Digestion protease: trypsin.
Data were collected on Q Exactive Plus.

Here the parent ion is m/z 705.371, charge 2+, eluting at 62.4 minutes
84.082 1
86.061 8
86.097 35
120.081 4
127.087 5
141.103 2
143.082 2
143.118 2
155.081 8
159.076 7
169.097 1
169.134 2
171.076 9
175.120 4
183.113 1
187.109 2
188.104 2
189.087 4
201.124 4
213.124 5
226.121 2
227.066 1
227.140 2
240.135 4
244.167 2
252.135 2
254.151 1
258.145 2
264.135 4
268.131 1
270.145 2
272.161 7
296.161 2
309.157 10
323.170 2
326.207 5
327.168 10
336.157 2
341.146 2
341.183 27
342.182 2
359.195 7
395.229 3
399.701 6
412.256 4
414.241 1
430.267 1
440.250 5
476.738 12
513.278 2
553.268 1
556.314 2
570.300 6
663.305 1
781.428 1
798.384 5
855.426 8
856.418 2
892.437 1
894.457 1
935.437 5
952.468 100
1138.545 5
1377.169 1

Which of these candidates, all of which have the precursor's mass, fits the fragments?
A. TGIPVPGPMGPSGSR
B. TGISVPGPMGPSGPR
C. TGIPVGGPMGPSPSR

Which one? B, TGISVPGPMGPSGPR.

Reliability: 99%
Fragment ions: 952.468 is y10 | 86.097 is imm(L/I) | 341.183 is b4-18 | 476.738 is y10(2+) | 155.081 is internal PG | 159.076 is b2 | 359.195 is b4 | 272.161 is b3 | 570.300 is y6 | 399.701 is y8(2+) | 935.437 is y10-17 | 127.087 is internal PG-28 | 1138.545 is b13 | 440.250 is b5-18 | 798.384 is y8 | 201.124 is internal IS | 240.135 is internal GIS-18 | 175.120 is y1 | 513.278 is y5 | 187.109 is internal SV | 258.145 is internal GIS | 252.135 is internal PGP | 244.167 is a3 | 553.268 is y6-17 | 169.097 is internal SV-18 | 183.113 is internal IS-18 | 254.151 is b3-18